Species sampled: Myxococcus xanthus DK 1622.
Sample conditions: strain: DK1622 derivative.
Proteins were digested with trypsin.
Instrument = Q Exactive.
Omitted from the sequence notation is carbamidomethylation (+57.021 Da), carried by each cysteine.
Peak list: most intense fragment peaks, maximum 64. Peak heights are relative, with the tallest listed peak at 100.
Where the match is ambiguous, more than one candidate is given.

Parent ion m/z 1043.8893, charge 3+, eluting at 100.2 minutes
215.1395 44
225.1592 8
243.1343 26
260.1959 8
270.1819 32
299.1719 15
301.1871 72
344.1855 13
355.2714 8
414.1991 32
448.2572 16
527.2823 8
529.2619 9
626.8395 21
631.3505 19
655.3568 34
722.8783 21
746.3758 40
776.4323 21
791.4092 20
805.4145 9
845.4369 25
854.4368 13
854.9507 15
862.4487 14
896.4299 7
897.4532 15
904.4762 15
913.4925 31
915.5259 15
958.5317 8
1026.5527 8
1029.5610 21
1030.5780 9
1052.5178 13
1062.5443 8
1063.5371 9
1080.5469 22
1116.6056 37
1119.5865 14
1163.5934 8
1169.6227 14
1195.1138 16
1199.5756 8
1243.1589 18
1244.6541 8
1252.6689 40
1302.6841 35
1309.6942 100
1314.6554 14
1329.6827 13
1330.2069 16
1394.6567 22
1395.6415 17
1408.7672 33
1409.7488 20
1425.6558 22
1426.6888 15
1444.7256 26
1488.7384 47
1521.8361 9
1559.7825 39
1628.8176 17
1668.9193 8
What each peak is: 215.14 -> b2; 260.20 -> y2; 270.18 -> int GLV; 344.19 -> b3; 448.26 -> y4; 529.26 -> b5; 626.84 -> y11++; 655.36 -> y12++; 776.43 -> y7; 904.48 -> b8; 913.49 -> y8; 1195.11 -> y20++; 1244.65 -> y21++; 1252.67 -> y11; 1309.69 -> y12; 1408.77 -> y13; 1444.73 -> b12-NH3; 1521.84 -> y14; 1668.92 -> y15
Top candidate: TLEQGLVYDKWQFLVGPELHSQIGMLK - 99%
Mods: none; Matched intensity: 36%; Backbone bonds with an ion: 15 of 26; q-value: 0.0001; Species: Myxococcus xanthus; Observed mass: 3128.646 Da; Order taken from the database: T1-L2, Q4-G5, D9-Q12, P17-L19, S21-I23, G24-M25, L26-K27
Probably mixed in: AINDLAGEWSALVDQSQLR [z=2] - 299.17 -> b3; 414.20 -> b4; 527.28 -> b5; 631.35 -> y5; 746.38 -> y6; 958.53 -> y8; 1029.56 -> y9; 1116.61 -> y10; 1302.68 -> y11; 1488.74 -> y13; 1559.78 -> y14